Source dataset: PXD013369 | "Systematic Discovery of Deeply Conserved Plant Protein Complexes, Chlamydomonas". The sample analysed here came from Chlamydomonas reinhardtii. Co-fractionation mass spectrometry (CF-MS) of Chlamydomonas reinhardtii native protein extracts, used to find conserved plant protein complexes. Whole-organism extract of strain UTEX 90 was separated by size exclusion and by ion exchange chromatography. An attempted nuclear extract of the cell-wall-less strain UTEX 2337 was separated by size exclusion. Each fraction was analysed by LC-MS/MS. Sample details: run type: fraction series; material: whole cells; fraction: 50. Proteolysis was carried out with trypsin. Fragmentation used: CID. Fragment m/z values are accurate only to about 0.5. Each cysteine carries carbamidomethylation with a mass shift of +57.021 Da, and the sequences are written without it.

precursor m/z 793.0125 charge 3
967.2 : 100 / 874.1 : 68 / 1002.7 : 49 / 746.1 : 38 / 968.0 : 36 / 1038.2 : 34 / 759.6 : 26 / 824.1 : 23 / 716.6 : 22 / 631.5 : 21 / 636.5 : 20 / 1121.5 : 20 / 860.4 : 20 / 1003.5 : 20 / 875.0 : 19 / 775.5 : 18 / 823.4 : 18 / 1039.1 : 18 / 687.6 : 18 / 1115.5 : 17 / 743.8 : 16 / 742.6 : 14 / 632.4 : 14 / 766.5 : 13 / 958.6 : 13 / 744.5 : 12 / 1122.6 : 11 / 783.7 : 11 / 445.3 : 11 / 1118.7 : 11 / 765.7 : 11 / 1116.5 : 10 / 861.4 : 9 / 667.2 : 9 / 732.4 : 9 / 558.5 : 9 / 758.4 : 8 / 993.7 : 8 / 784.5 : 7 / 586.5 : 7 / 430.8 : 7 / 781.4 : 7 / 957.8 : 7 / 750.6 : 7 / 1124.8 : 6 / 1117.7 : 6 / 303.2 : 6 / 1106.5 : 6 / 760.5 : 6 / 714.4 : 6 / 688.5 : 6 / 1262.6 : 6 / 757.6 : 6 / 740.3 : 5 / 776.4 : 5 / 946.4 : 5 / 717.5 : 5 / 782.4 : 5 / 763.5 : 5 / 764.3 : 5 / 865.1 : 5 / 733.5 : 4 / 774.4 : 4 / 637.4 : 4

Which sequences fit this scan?
AACAAWTDVCRPGTPGAADNCR
Match probability: 99%

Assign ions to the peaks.
- 303.2: b3
- 430.8: y8^2+
- 445.3: b5
- 558.5: y11^2+
- 636.5: y12^2+
- 714.4: b7-H2O
- 716.6: y13^2+
- 732.4: b7
- 733.5: b7 M+1
- 746.1: y20^3+
- 759.6: b14^2+
- 763.5: y7
- 765.7: y14^2+
- 823.4: y15^2+
- 860.4: y8
- 861.4: y8 M+1
- 865.1: y16-H2O^2+
- 874.1: y16^2+
- 946.4: b9
- 967.2: y17^2+
- 1002.7: y18^2+
- 1038.2: y19^2+
- 1106.5: b10
- 1115.5: y11
- 1116.5: y11 M+1
- 1262.6: b11